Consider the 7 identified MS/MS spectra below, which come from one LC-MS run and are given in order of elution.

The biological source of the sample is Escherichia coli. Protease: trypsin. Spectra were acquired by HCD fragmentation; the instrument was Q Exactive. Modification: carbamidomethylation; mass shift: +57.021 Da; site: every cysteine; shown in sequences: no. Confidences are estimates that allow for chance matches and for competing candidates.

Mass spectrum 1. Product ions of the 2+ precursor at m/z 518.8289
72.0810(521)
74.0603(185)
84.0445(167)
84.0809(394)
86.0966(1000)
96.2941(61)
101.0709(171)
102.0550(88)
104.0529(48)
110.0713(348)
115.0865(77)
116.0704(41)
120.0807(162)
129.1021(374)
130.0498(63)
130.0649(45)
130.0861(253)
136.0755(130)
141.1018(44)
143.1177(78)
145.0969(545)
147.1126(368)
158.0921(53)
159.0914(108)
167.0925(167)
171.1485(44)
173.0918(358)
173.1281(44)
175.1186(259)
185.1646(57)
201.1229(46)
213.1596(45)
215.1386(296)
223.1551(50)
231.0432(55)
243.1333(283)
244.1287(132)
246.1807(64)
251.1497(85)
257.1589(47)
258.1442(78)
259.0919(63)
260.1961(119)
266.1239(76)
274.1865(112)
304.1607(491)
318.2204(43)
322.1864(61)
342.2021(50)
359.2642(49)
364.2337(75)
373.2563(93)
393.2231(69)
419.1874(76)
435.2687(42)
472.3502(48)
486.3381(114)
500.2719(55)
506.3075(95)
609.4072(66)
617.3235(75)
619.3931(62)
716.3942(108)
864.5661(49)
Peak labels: 147.11: y1, 246.18: y2, 359.26: y3, 472.35: y4, 609.41: y5, 864.57: y8, 173.09: b2, 244.13: b3, 129.10: y1-H2O, 130.09: y1-NH3, 74.06: a1, 145.10: a2, 185.16: internal-LV-CO, 213.16: internal-LV, 223.16: internal-LH-CO, 251.15: internal-LH, 322.19: internal-ALH, 364.23: internal-LHI, 393.22: internal-AALH, 435.27: internal-ALHI, 72.08: imm V, 84.08: imm K-NH3, 86.10: imm L/I, 110.07: imm H
Leading candidate: TAAALHILVK 99%

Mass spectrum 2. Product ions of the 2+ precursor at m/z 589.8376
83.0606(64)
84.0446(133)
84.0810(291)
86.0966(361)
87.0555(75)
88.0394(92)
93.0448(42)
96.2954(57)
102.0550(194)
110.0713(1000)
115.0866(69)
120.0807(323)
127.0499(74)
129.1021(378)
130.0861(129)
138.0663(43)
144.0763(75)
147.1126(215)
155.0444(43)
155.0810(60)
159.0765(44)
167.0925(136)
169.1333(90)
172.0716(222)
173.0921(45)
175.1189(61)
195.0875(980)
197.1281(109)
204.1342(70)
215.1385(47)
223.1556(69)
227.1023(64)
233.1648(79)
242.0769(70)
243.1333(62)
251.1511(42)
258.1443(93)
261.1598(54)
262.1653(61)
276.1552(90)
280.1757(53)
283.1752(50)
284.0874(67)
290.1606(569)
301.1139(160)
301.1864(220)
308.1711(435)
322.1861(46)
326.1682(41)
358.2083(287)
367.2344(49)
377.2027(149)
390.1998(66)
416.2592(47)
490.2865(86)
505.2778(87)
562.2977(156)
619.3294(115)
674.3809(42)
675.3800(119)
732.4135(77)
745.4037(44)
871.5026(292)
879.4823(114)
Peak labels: 147.11: y1, 204.13: y2, 301.19: y3, 358.21: y4, 505.28: y5, 562.30: y6, 675.38: y7, 871.50: y9, 195.09: b2, 308.17: b3, 129.10: y1-H2O, 130.09: y1-NH3, 283.18: y3-H2O, 290.16: b3-H2O, 167.09: a2, 280.18: a3, 155.08: internal-GP, 169.13: internal-PV-CO, 197.13: internal-PV, 367.23: internal-GIPV, 84.08: imm K-NH3, 86.10: imm L/I, 110.07: imm H, 120.08: imm F
Leading candidate: HGIPVIGFGPGK 99%
Likely also present: NGEFIEITEK [z=2] - 172.07: b2, 276.16: y2, 301.11: b3, 377.20: y3, 490.29: y4, 619.33: y5, 732.41: y6, 879.48: y7

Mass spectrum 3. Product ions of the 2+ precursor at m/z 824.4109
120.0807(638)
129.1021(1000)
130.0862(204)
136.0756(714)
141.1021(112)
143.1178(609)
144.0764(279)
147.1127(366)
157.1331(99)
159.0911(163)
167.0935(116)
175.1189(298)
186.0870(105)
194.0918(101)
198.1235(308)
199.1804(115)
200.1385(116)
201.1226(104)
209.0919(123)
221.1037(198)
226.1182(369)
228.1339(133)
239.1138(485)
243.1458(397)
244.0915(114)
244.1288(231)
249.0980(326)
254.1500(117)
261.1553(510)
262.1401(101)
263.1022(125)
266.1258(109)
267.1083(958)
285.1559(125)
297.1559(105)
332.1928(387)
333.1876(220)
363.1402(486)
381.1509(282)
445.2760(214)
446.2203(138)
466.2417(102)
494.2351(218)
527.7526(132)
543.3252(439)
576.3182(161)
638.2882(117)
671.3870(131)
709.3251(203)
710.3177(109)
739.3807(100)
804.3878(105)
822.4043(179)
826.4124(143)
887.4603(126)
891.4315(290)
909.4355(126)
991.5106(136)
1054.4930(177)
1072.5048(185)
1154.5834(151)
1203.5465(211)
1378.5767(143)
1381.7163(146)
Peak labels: 147.11: y1, 261.16: y2, 332.19: y3, 445.28: y4, 576.32: y5, 739.38: y6, 826.41: y7, 1154.58: y11, 1381.72: y13, 267.11: b2, 381.15: b3, 494.24: b4, 638.29: b6, 709.33: b7, 822.40: b8, 909.44: b9, 1072.50: b10, 1203.55: b11, 129.10: y1-H2O, 130.09: y1-NH3, 243.15: y2-H2O, 244.13: y2-NH3, 249.10: b2-H2O, 363.14: b3-H2O, 891.43: b9-H2O, 446.22: b9-H2O^2, 1054.49: b10-H2O, 527.75: b10-H2O^2, 239.11: a2, 466.24: a4, 186.09: internal-AN, 200.14: internal-NL-CO, 201.12: internal-LS, 228.13: internal-NL, 244.09: internal-EN, 285.16: internal-NLG, 136.08: imm Y
Leading candidate: HENLGSALSYMLANK 99%

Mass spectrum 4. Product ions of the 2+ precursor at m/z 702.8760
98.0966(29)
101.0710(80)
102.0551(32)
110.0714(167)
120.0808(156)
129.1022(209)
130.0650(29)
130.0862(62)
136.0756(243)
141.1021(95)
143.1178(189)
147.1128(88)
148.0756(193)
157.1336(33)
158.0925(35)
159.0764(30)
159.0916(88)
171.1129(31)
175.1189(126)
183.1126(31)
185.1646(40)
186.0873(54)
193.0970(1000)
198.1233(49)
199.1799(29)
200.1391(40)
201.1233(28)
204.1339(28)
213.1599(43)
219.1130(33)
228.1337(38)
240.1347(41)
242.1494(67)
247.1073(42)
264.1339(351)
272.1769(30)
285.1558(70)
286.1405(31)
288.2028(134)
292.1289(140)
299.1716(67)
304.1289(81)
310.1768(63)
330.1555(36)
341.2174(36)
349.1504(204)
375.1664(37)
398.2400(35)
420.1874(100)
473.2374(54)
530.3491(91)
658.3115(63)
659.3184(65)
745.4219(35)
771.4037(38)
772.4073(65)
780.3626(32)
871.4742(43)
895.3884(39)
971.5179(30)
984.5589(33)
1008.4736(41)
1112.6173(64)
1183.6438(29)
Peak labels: 147.11: y1, 780.36: y6, 895.39: y7, 1008.47: y8, 171.11: b2, 129.10: y1-H2O, 130.09: y1-NH3, 143.12: a2, 102.06: imm E, 136.08: imm Y
Leading candidate: GLILIDPPYEM(+15.99)K 90%

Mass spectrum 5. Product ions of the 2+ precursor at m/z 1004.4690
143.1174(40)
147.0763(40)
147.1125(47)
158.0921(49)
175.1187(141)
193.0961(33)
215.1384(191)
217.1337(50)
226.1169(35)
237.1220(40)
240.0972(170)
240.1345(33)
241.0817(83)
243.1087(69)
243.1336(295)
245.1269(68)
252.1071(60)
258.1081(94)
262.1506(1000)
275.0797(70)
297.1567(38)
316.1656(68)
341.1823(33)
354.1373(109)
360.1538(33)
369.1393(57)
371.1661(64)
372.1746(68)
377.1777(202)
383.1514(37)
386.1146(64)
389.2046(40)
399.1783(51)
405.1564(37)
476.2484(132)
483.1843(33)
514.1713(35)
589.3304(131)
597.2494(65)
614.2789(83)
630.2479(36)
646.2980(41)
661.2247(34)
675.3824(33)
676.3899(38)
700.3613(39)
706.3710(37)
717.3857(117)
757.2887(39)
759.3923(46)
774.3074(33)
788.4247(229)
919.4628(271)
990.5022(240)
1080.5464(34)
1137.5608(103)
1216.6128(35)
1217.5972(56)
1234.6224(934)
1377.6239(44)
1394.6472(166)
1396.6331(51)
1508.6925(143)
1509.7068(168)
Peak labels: 175.12: y1, 262.15: y2, 377.18: y3, 476.25: y4, 589.33: y5, 717.39: y6, 788.42: y7, 919.46: y8, 990.50: y9, 1137.56: y10, 1234.62: y11, 1394.65: y12, 1508.69: y13, 243.13: b2, 372.17: b3, 614.28: b5, 774.31: b6, 158.09: y1-NH3, 245.13: y2-NH3, 360.15: y3-NH3, 700.36: y6-NH3, 1216.61: y11-H2O, 1217.60: y11-NH3, 1377.62: y12-NH3, 597.25: b5-NH3, 757.29: b6-NH3, 215.14: a2, 240.10: internal-EQ-H2O, 243.11: internal-QN, 258.11: internal-EQ, 275.08: internal-NC, 316.17: internal-PFA, 405.16: internal-CPF, 646.30: internal-PFAMAQ, 1509.71: y13 iso1
Leading candidate: LEEQNCPFAMAQIVDSR 99%

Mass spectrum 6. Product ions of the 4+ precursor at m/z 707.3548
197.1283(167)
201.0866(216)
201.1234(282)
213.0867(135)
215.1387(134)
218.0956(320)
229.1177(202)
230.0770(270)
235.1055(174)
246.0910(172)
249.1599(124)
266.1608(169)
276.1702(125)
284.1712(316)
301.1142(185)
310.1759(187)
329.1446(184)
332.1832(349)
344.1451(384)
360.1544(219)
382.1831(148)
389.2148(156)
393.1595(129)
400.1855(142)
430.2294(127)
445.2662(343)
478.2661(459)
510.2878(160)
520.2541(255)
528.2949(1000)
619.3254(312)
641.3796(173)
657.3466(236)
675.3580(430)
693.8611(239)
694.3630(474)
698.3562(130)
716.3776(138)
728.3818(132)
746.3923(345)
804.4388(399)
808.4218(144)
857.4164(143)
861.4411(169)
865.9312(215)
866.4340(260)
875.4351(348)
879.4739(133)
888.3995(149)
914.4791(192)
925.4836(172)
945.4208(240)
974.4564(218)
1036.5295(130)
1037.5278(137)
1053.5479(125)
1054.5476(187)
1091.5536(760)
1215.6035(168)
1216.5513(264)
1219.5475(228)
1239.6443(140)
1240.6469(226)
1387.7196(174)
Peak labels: 389.21: y4, 520.25: y5, 619.33: y6, 879.47: y8, 1091.55: y10, 804.44: y15^2, 246.09: b2, 393.16: b3, 1219.55: b10, 974.46: b17^2, 201.12: y2-NH3, 675.36: y12-NH3^2, 218.10: a2, 360.15: internal-PDF
Leading candidate: NMFIRPSDEELAGFKPDFIVMNGAK 90%

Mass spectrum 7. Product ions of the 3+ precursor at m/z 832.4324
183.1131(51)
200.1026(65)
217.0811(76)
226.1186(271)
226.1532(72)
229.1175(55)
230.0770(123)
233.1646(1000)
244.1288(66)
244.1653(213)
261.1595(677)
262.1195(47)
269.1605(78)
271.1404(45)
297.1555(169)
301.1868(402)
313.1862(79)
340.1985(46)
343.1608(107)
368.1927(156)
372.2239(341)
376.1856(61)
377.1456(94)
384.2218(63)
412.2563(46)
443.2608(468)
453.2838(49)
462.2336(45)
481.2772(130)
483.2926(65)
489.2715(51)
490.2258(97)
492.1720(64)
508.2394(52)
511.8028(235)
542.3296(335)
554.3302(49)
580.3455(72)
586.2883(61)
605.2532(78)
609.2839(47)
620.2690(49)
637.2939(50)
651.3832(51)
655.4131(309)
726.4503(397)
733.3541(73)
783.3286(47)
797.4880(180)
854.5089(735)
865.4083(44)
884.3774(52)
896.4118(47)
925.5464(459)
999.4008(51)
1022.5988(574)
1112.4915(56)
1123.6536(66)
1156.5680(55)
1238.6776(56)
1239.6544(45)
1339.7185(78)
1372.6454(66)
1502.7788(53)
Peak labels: 244.17: y2, 301.19: y3, 372.22: y4, 443.26: y5, 542.33: y6, 655.41: y7, 726.45: y8, 797.49: y9, 854.51: y10, 925.55: y11, 1022.60: y12, 511.80: y12^2, 1123.65: y13, 1238.68: y14, 1339.72: y15, 1502.78: y16, 261.16: b2, 489.27: b4, 865.41: b7, 1156.57: b9, 1372.65: b11, 226.15: y2-H2O, 586.29: b5-NH3, 733.35: b6-NH3, 233.16: a2, 200.10: internal-AGA, 217.08: internal-TD, 226.12: internal-PAG, 229.12: internal-ID, 230.08: internal-DN, 244.13: internal-DK, 262.12: internal-NF, 271.14: internal-AGAA, 297.16: internal-PAGA, 313.19: internal-GAAL, 343.16: internal-IDN, 368.19: internal-PAGAA, 376.19: internal-FID, 377.15: internal-DNF, 481.28: internal-PAGAAL, 490.23: internal-FIDN, 492.17: internal-DNFD, 508.24: internal-DKYT
Leading candidate: LFIDNFDKYTDTPAGAALVAAGPK 99%